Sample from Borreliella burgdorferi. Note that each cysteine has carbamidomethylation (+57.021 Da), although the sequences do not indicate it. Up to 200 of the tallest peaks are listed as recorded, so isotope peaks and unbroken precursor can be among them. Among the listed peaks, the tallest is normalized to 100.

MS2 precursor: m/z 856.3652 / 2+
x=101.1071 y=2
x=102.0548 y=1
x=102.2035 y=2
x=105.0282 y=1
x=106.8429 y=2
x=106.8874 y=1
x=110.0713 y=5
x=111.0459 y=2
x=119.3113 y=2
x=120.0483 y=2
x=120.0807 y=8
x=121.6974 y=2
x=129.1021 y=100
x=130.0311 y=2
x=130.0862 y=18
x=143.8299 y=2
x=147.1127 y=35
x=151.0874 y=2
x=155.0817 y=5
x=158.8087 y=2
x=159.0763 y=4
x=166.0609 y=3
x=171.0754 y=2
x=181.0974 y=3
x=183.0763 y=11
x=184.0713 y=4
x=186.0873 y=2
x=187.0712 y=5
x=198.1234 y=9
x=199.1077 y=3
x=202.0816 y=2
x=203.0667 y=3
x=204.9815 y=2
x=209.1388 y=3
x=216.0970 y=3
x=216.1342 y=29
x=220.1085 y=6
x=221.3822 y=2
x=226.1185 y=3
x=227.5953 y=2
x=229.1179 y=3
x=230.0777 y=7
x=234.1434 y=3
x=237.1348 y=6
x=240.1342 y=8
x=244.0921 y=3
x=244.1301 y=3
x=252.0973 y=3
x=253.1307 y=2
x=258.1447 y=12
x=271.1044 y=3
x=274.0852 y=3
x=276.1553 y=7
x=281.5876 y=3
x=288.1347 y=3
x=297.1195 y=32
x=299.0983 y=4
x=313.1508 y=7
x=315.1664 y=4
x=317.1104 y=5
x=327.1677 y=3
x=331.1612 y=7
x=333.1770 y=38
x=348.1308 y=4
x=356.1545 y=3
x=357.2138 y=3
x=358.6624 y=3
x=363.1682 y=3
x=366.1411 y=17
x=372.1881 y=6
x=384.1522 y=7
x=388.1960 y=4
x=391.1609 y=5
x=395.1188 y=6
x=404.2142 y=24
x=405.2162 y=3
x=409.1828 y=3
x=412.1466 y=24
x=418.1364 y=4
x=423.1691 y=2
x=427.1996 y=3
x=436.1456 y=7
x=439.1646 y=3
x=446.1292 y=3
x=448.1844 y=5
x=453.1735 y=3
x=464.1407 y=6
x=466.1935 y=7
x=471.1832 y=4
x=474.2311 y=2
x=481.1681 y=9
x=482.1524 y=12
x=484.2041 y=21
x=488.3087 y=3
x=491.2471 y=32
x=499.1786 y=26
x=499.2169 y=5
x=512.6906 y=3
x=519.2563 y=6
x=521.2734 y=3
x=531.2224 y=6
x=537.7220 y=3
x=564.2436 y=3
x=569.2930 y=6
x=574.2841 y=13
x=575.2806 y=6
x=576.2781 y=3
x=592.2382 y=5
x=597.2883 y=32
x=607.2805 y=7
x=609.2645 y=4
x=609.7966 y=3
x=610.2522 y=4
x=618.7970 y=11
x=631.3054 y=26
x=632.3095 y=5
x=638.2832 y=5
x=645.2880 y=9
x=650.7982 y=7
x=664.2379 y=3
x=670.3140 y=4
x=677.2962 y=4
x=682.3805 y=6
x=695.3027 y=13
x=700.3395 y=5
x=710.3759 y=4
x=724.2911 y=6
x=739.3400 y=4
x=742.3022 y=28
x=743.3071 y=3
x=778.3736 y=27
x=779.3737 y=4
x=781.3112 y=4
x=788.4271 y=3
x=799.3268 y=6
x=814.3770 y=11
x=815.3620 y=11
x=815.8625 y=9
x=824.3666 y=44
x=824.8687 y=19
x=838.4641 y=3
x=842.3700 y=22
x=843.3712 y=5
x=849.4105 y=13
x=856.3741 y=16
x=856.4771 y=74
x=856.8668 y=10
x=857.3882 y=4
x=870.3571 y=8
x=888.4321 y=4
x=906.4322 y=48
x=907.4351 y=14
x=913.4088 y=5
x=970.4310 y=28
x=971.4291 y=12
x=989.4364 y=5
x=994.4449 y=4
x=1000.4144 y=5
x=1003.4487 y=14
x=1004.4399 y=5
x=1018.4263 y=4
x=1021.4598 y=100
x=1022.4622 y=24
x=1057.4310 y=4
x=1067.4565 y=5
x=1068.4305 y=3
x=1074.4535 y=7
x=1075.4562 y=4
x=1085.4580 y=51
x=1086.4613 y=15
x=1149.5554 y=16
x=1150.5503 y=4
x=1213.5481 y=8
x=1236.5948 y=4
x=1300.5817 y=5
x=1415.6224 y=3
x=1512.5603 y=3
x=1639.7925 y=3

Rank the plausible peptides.
[-17.0265]-QANDSKN[+0.9840]GAFGM[+15.9949]SAGEK, confident

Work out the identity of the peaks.
101.1071 -> Imm-K, 102.0548 -> Imm-E, 120.0807 -> Imm-F, 129.1021 -> y1-H2O, 130.0862 -> y1-NH3, 147.1127 -> y1, 155.0817 -> a2, 159.0763 -> int(SA), 183.0763 -> b2, 186.0873 -> int(AN), 187.0712 -> int(GE), 198.1234 -> int(SK-H2O), 202.0816 -> int(ND-CO), 203.0667 -> int(DS), 216.0970 -> int(SAG), 216.1342 -> int(SK), 230.0777 -> int(ND), 244.0921 -> int(N[+0.9840]GA), 244.1301 -> int(KN[+0.9840]), 258.1447 -> y2-H2O, 276.1553 -> y2, 297.1195 -> b3, 299.0983 -> int(NDS-H2O), 313.1508 -> int(DSK-H2O), 315.1664 -> y3-H2O, 317.1104 -> int(NDS), 331.1612 -> int(DSK), 333.1770 -> y3, 372.1881 -> int(KN[+0.9840]GA), 384.1522 -> a4, 391.1609 -> b8-H2O²⁺, 395.1188 -> b4-NH3, 404.2142 -> y4, 405.2162 -> y4 iso1, 412.1466 -> b4, 423.1691 -> int(AFGM[+15.9949]), 439.1646 -> int(FGM[+15.9949]S), 471.1832 -> a5, 481.1681 -> b5-H2O, 482.1524 -> b5-NH3, 491.2471 -> y5, 499.1786 -> b5, 574.2841 -> y6-CH4SO, 575.2806 -> y12-CH4SO²⁺, 607.2805 -> y12²⁺, 609.2645 -> b6-H2O, 610.2522 -> b6-NH3, 618.7970 -> y13-CH4SO²⁺, 631.3054 -> y7-CH4SO, 632.3095 -> y7-CH4SO iso1, 638.2832 -> y6, 650.7982 -> y13²⁺, 677.2962 -> y7-H2O, 695.3027 -> y7, 724.2911 -> b7-H2O, 742.3022 -> b7, 743.3071 -> b7 iso1, 778.3736 -> y8-CH4SO, 779.3737 -> y8-CH4SO iso1, 781.3112 -> b8-H2O, 799.3268 -> b8, 824.3666 -> y8-H2O, 842.3700 -> y8, 843.3712 -> y8 iso1, 849.4105 -> y9-CH4SO, 856.3741 -> precursor²⁺, 856.8668 -> precursor²⁺ iso1, 870.3571 -> b9, 906.4322 -> y10-CH4SO, 907.4351 -> y10-CH4SO iso1, 913.4088 -> y9, 970.4310 -> y10, 971.4291 -> y10 iso1, 1021.4598 -> y11-CH4SO, 1022.4622 -> y11-CH4SO iso1, 1057.4310 -> b11-NH3, 1067.4565 -> y11-H2O, 1068.4305 -> y11-NH3, 1074.4535 -> b11, 1075.4562 -> b11 iso1, 1085.4580 -> y11, 1086.4613 -> y11 iso1, 1149.5554 -> y12-CH4SO, 1150.5503 -> y12-CH4SO iso1, 1213.5481 -> y12, 1236.5948 -> y13-CH4SO, 1300.5817 -> y13, 1415.6224 -> y14

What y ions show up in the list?
y1, y2, y3, y4, y5, y6, y7, y8, y9, y10, y11, y12, y13 and y14.